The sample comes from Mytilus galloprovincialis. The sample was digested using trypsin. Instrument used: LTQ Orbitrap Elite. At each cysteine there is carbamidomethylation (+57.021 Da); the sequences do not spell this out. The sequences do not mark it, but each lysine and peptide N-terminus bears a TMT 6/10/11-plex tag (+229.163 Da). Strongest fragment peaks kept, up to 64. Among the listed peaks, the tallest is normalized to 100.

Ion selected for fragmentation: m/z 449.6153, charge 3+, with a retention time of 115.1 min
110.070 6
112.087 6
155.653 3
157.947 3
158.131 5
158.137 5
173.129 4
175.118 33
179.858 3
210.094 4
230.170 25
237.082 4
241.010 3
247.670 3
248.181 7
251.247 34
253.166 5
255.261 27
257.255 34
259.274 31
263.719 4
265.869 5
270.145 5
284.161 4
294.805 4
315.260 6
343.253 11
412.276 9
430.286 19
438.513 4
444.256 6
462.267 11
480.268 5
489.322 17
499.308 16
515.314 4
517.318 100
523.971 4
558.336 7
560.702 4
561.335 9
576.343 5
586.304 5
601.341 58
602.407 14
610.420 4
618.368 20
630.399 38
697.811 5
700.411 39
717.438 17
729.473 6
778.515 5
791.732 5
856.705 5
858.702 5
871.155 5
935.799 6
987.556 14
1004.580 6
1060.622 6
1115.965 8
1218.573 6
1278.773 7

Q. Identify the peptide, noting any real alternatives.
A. LSSIVSSLRR 99%

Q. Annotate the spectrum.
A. {"517.318": "b3", "601.341": "y5-NH3", "700.411": "y6-NH3", "630.399": "b4", "175.118": "y1", "230.170": "whole tag", "618.368": "y5", "430.286": "b2", "489.322": "a3", "717.438": "y6", "499.308": "b3-H2O", "602.407": "a4", "987.556": "y9-NH3", "343.253": "b1", "412.276": "b2-H2O", "729.473": "b5", "112.087": "Imm-R-NH3", "444.256": "internal SSLR", "1004.580": "y9", "315.260": "a1"}

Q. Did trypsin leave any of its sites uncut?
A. Count: 1. Location: after R9.

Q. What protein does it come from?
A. Rootletin (MGAL_10B030738, A0A8B6DTX0), residues 1472 to 1481.

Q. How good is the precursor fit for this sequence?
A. Calc. m/z 449.6154, error -0.3 ppm.